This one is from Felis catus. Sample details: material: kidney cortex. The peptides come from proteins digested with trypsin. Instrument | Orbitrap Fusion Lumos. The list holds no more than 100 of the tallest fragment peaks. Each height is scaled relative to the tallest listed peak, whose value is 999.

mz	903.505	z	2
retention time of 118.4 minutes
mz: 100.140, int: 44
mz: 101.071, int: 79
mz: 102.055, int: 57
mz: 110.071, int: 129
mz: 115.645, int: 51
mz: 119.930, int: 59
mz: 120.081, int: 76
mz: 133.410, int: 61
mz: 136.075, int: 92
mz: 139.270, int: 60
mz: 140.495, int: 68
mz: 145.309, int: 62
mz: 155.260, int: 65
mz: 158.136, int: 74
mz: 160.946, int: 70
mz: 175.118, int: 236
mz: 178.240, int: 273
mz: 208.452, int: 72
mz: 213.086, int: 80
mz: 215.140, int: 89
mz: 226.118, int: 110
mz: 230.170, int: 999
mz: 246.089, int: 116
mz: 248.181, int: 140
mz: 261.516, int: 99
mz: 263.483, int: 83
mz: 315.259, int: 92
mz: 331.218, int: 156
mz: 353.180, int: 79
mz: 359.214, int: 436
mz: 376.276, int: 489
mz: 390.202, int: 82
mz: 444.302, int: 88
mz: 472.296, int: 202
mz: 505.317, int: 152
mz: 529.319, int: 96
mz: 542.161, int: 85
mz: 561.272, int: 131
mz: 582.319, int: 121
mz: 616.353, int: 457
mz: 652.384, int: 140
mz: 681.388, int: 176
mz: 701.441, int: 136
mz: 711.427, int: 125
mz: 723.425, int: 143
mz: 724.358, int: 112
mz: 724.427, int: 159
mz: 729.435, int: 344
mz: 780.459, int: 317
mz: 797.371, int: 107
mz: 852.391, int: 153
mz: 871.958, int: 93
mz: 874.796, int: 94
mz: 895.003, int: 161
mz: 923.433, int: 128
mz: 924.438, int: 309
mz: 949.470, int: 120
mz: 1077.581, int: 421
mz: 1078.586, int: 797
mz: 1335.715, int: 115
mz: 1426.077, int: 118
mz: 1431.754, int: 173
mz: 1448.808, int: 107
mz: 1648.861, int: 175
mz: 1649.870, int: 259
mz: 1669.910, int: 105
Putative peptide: (+229.16)-ELGSLPQEAFEK(+229.16)
How sure: very high, 99%
PTMs: a TMT 6/10/11-plex tag on the N-terminus and a TMT 6/10/11-plex tag on K12
Elemental formula: C76[13C]8H134N16[15N]2O25
Backbone bonds with an ion: 9 of 11
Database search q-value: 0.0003
Taxon: Felis catus
Stretches of unproven order: P6-E8
What each peak is: Imm-Q = 101.071 | Imm-E = 102.055 | Imm-F = 120.081 | whole tag = 230.170 | a1 = 331.218 | b1 = 359.214 | y1 = 376.276 | a2 = 444.302 | b2 = 472.296 | y2 = 505.317 | b3 = 529.319 | b4 = 616.353 | y3 = 652.384 | a5 = 701.441 | b5-H2O = 711.427 | y4 = 723.425 | b5 = 729.435 | prec-NH3²⁺ = 895.003 | y7 = 1077.581